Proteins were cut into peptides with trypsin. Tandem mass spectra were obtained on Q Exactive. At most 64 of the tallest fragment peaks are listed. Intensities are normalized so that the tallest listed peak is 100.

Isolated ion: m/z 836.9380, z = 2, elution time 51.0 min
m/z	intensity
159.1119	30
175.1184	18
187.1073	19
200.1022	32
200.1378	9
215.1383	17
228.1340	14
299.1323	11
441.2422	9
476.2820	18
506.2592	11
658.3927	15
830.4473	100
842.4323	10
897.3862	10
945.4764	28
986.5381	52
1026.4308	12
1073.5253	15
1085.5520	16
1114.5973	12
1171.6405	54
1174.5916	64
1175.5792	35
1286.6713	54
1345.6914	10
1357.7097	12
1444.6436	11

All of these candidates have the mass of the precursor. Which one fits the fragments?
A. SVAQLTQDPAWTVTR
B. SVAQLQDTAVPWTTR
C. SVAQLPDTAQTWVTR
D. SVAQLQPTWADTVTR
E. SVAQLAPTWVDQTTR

Result: A, SVAQLTQDPAWTVTR. Series b and y, matched ions: 7 for A, 4 for B, 3 for C, 4 for D and 3 for E.

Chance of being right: 0.99
Marked peaks: a2 159.1119; y1 175.1184; b2 187.1073; int AQ 200.1022; int LT 215.1383; y4 476.2820; y7 830.4473; y8 945.4764; y9 1073.5253; y10 1174.5916